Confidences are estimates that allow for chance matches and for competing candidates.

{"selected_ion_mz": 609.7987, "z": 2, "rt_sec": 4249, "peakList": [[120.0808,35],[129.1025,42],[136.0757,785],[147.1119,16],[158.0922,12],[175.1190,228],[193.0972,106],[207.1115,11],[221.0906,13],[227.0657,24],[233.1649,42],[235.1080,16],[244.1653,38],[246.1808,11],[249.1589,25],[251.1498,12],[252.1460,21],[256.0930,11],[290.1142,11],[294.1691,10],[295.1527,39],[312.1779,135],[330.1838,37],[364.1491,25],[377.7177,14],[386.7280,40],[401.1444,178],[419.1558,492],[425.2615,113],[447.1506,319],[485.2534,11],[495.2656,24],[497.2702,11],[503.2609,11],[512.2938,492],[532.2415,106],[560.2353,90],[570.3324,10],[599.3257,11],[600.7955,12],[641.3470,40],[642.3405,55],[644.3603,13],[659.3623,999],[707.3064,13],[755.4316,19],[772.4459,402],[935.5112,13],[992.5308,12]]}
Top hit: [-17.0265]-QDGYIFSLHR (confidence 99%)
Modifications: cyclisation to pyroglutamate on the N-terminus
Theoretical neutral mass: 1217.5829 Da
Mass error: -0.1 ppm
Cleavages seen: 8 of 9
From protein: Cystatin fetuin-B-type domain-containing protein (A0A8P4G3X5)
Taxon: Dicentrarchus labrax
Fragment annotation:
120.0808	Imm-F
136.0757	Imm-Y
158.0922	y1-NH3
175.1190	y1
193.0972	int GY-CO
207.1115	int FS-CO
221.0906	int GY
227.0657	b2
235.1080	int FS
251.1498	int LH
256.0930	a3
294.1691	y2-H2O
295.1527	y2-NH3
312.1779	y2
330.1838	y5^2+
377.7177	y6-H2O^2+
386.7280	y6^2+
419.1558	a4
425.2615	y3
447.1506	b4
485.2534	int FSLH
495.2656	y4-NH3
512.2938	y4
532.2415	a5
560.2353	b5
600.7955	parent-H2O^2+
641.3470	y5-H2O
642.3405	y5-NH3
659.3623	y5
707.3064	b6
772.4459	y6
935.5112	y7
992.5308	y8

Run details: The sample analysed here came from Dicentrarchus labrax. Recorded for this sample: material: blood serum. Digestion enzyme: trypsin. These spectra were measured on Orbitrap Exploris 480.